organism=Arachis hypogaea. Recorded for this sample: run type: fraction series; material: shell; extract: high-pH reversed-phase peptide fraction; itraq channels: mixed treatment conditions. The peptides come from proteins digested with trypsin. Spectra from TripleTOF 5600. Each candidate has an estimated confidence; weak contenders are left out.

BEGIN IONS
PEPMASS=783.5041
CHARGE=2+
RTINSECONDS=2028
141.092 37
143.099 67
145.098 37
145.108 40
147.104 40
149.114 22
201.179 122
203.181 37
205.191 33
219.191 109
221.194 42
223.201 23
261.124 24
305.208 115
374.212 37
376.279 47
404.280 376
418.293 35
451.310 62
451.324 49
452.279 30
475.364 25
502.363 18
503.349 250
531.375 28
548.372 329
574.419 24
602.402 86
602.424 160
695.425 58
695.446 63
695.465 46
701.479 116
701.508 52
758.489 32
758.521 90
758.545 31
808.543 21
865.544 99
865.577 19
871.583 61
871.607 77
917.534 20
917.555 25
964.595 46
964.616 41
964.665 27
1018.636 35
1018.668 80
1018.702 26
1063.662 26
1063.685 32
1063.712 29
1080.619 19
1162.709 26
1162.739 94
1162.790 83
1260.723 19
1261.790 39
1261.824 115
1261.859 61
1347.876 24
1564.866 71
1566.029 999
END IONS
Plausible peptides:
- [iTRAQ8plex]-VVVVGIFPK[iTRAQ8plex] (almost certain)
PTMs: an iTRAQ 8-plex tag on the N-terminus and an iTRAQ 8-plex tag on K9
Theoretical neutral mass: 1565.0166 Da
Intensity explained: 58%
Organism: Arachis hypogaea
Stretches of unproven order: none
Fragment annotation: 451.324 [y1 +K[iTRAQ8plex]] | 548.372 [y2 +P] | 695.446 [y3 +F] | 865.544 [y5 +GI] | 964.616 [y6 +V] | 1063.685 [y7 +V] | 1162.739 [y8 +V] | 404.280 [b1 +[iTRAQ8plex]-V] | 503.349 [b2 +V] | 602.424 [b3 +V] | 701.479 [b4 +V] | 758.521 [b5 +G] | 871.583 [b6 +I] | 1018.668 [b7 +F] | 376.279 [a1] | 574.419 [a3] | 1566.029 [parent]